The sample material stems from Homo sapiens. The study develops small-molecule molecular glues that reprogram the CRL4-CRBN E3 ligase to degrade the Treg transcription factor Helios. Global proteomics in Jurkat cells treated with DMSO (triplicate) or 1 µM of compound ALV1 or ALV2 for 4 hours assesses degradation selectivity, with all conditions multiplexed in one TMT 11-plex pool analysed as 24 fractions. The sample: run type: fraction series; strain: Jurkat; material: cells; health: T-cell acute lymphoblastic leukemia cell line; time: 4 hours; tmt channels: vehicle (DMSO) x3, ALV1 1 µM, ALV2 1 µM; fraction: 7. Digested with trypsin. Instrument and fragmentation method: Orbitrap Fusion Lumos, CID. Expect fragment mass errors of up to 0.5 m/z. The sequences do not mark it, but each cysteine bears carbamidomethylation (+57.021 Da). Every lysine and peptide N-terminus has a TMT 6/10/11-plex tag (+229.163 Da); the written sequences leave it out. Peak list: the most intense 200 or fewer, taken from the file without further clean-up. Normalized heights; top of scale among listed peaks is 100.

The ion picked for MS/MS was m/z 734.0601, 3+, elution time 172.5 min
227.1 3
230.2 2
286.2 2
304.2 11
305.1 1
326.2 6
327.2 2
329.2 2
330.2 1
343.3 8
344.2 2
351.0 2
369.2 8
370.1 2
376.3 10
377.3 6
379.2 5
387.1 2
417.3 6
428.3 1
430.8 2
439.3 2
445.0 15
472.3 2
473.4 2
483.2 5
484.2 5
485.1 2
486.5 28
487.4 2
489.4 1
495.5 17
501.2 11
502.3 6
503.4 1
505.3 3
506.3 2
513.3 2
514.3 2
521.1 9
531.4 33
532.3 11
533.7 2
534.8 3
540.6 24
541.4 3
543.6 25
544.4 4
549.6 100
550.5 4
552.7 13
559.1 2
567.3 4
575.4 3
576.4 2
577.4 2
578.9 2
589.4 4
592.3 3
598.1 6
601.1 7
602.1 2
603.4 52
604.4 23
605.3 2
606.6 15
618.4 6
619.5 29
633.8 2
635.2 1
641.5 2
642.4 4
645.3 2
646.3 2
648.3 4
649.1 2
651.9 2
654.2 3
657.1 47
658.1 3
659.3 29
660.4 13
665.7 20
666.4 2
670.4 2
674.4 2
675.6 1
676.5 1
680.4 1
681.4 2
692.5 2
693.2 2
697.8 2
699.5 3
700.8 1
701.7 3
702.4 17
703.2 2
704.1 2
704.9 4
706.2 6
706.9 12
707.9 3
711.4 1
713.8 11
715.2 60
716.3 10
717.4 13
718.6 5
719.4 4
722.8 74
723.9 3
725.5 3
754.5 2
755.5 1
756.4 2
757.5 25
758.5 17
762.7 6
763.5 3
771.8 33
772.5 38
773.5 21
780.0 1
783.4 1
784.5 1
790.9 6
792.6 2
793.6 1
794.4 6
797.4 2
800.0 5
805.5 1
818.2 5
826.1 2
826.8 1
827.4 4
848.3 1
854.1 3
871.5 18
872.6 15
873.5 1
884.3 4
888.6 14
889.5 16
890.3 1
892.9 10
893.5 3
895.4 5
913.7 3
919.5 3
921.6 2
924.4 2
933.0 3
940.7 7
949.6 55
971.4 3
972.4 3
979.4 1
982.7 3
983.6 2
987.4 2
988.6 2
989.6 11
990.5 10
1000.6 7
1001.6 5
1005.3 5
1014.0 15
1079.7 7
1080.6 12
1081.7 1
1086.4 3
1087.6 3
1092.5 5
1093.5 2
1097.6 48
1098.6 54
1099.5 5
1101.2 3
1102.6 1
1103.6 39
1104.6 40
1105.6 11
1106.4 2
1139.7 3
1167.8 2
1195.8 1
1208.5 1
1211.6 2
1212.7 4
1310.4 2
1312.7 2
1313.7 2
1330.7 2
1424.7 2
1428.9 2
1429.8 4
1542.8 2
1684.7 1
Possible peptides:
  IPYPGMTNPEVIQNLER - 0.99
Modified residues: only the fixed ones
Chemical formula: C95[13C]4H159N24[15N]O29S
Monoisotopic mass: 2199.1561 Da
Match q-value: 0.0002
Source protein: Tyrosine-protein kinase Lck (LCK, P06239)
Residues whose order the peaks leave open: P2-Y3, P4-G5, E16-R17
Marked peaks:
y2: 304.2
b1: 343.3
y3: 417.3
b6++: 445.0
b7++: 495.5
y8++: 501.2
y4: 531.4
y4 isotope: 532.3
y9-H2O++: 540.6
b8-H2O++: 543.6
y9++: 549.6
b8++: 552.7
a3: 575.4
b3: 603.4
b3 isotope: 604.4
y10++: 606.6
y5-NH3: 642.4
y11++: 657.1
y5: 659.3
y5 isotope: 660.4
b10++: 665.7
b11++: 715.2
y12++: 722.8
y6-H2O: 754.5
y6-H2O isotope: 755.5
b5: 757.5
b12++: 771.8
y6: 772.5
y6 isotope: 773.5
y7: 871.5
b6: 888.6
b14++: 892.9
b7: 989.6
y8: 1000.6
y8 isotope: 1001.6
y9-H2O: 1079.7
y9-NH3: 1080.6
y9-NH3 isotope: 1081.7
y9: 1097.6
b8: 1103.6